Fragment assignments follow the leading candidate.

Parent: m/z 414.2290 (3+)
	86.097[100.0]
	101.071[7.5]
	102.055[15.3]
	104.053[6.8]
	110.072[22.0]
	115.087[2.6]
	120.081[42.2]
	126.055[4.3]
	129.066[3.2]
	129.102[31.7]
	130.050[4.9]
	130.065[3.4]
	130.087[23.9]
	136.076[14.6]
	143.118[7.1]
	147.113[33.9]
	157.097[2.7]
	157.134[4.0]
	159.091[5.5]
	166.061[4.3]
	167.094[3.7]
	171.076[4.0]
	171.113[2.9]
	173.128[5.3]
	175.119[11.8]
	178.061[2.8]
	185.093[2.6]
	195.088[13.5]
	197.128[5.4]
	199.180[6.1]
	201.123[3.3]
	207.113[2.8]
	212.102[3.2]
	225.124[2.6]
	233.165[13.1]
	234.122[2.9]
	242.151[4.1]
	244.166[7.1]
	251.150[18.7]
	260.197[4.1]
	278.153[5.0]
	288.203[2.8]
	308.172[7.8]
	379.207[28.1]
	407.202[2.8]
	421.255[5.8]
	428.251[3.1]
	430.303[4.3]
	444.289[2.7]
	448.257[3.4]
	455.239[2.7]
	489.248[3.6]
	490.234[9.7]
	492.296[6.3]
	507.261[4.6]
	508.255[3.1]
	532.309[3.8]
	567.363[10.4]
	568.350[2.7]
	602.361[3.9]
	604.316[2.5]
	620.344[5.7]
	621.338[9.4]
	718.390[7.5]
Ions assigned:
  147.113 y(1)
  278.153 y(2)
  507.261 y(4)
  620.344 y(5)
  251.150 b(2)
  379.207 b(3)
  492.296 b(4)
  621.338 b(5)
  129.102 y(1)-H2O
  130.087 y(1)-NH3
  489.248 y(4)-H2O
  490.234 y(4)-NH3
  604.316 b(5)-NH3
  242.151 int QL
  508.255 int HQLE
  86.097 immonium L/I
  101.071 immonium Q
  102.055 immonium E
  104.053 immonium M
  110.072 immonium H
Proposed peptide: IHQLELQTMK (prob. 0.99)
Molecular formula: C54H93N15O16S
Monoisotopic mass: 1239.6645 Da
Mass error: +0.5 ppm
Cleavages seen: 7 of 9
Protein's organism: Homo sapiens
Measured neutral mass: 1239.665 Da
Residues the ladder does not order: I1-H2, Q7-T8

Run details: organism=Homo sapiens. Sample details: material: cell line; strain: JHOS2. Proteins were proteolysed with trypsin. The technique used to fragment the peptides was HCD.